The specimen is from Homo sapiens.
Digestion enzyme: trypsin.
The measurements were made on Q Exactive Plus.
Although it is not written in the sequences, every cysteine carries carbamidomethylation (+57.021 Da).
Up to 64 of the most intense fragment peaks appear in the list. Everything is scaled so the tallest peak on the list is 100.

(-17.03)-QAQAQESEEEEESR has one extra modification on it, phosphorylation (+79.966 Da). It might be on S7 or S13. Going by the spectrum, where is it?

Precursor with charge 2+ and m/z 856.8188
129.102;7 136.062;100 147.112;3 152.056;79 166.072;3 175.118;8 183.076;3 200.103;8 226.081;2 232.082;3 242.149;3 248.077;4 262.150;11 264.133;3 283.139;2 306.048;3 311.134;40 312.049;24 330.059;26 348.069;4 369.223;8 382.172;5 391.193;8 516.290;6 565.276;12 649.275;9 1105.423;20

Localization to S7 is in line with y2 at 262.150, y3 at 391.193 and y5 at 649.275; localization to S13 is not. The modification is assigned to S7: (-17.03)-QAQAQES(+79.97)EEEEESR.

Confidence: high
Interpreted peaks:
* 175.118 = y1
* 183.076 = b2
* 262.150 = y2
* 283.139 = a3
* 311.134 = b3
* 382.172 = b4
* 391.193 = y3
* 649.275 = y5
* 1105.423 = y9-98